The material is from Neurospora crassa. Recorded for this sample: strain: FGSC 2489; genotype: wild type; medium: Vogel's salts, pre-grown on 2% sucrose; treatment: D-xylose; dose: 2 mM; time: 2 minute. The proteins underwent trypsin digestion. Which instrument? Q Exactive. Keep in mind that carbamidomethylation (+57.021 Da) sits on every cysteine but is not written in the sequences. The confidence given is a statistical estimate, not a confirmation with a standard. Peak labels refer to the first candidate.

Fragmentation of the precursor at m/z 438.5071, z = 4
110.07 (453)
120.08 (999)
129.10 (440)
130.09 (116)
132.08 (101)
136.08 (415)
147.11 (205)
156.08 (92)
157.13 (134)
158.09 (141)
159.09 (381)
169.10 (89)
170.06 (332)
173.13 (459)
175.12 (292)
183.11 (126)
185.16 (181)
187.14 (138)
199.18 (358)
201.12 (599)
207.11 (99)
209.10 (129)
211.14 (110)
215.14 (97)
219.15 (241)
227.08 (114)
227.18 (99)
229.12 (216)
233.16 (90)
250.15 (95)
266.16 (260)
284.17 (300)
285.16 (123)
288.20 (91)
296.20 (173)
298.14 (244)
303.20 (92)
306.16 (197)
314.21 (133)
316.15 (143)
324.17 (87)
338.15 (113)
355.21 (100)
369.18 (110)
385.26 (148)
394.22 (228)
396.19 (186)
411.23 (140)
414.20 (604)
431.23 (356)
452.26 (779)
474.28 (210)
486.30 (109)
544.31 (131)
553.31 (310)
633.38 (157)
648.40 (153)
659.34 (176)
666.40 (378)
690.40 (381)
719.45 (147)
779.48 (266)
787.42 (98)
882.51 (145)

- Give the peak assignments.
  - y1, 147.11
- y2, 284.17
- y3, 355.21
- y4, 452.26
- y5, 553.31
- y6, 666.40
- y7, 779.48
- b3^2, 159.09
- b4, 431.23
- b5, 544.31
- b6, 659.34
- y1-H2O, 129.10
- y1-NH3, 130.09
- y2-H2O, 266.16
- b4-NH3, 414.20
- b4-H2O^2, 207.11
- b13-NH3^2, 690.40
- int(LSL-H2O), 296.20
- int(DLS-H2O), 298.14
- int(PAH), 306.16
- int(LSL), 314.21
- int(DLS), 316.15
- imm H, 110.07

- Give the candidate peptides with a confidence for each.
  KTSNIDLSLILTPAHK
P(correct): 99%

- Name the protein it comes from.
  Glutamate synthase [NADH] (en(am)-2, V5IN94), residues 1262 to 1277.